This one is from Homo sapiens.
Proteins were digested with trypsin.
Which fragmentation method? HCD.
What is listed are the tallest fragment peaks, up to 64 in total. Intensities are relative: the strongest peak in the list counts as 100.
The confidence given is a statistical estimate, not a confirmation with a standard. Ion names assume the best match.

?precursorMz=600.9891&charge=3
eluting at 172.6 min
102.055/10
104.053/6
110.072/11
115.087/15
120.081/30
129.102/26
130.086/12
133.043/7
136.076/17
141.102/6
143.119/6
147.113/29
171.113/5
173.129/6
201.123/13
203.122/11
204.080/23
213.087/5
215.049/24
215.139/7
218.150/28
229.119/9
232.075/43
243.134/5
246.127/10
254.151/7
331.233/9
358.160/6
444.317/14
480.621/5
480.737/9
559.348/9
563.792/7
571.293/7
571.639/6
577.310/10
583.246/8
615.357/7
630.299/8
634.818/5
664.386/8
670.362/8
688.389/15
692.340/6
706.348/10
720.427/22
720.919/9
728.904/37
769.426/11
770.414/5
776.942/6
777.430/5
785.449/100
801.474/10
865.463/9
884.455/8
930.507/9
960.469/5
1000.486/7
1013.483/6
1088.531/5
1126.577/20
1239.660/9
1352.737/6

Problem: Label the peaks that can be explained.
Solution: Imm-E = 102.055, y_1-H2O = 129.102, y_1-NH3 = 130.086, Imm-C(cam) = 133.043, y_1 = 147.113, y_2-NH3 = 201.123, a_2 = 204.080, internal LE-CO = 215.139, y_2 = 218.150, internal DL = 229.119, b_2 = 232.075, internal LE = 243.134, y_3 = 331.233, internal LED = 358.160, y_4 = 444.317, y_5 = 559.348, y_14(3+) = 577.310, b_5 = 630.299, y_11(2+) = 664.386, y_6 = 688.389, y_12(2+) = 728.904, y_13-NH3(2+) = 776.942, y_13(2+) = 785.449, y_7 = 801.474, y_14(2+) = 865.463, y_8 = 930.507, b_8 = 1000.486

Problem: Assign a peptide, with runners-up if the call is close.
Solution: AC(+57.02)LERIQELEDLLAK - 99%